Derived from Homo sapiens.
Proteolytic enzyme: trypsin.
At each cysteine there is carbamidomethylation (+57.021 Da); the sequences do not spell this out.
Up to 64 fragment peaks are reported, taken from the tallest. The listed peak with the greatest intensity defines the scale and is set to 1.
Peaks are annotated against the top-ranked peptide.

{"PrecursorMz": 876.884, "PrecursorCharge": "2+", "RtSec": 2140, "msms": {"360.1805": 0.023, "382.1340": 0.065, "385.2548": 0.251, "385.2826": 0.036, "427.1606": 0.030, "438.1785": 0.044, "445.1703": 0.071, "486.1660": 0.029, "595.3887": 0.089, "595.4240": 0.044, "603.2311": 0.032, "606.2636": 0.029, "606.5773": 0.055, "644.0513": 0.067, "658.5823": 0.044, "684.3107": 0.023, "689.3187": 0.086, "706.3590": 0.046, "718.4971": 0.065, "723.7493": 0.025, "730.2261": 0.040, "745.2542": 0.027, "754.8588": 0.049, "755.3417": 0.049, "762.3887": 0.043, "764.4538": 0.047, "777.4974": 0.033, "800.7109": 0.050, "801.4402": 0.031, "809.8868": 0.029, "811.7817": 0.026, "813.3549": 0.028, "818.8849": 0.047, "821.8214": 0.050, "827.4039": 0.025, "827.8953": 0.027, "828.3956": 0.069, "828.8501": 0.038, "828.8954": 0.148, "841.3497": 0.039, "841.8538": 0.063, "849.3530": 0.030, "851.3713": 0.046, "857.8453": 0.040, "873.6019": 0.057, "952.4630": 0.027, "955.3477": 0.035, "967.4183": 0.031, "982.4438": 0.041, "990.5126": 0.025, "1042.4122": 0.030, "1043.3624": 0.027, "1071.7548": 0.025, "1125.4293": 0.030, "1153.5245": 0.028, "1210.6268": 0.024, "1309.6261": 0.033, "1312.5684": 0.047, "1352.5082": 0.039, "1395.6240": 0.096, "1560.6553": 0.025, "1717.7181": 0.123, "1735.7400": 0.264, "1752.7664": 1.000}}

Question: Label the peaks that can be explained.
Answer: 385.25 [y3+ +PLR], 595.39 [y5+ +PL], 762.39 [y6+ +S(+79.97)], 990.51 [y8+ +LD], 1395.62 [y12+], 755.34 [y13++ +N], 445.17 [b4+], 603.23 [b6+ +GT], 1210.63 [y11-H3PO4+], 689.32 [y12-H2O++], 706.36 [y13-H3PO4++], 427.16 [b4-H2O+], 745.25 [b7-H2O+], 1560.66 [b14-H2O+], 827.90 [prec-H3PO4++], 1752.77 [prec+]

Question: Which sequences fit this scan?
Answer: ENNSGTCLDS(+79.97)PLPLR
P(correct): 99%
Also possible: none found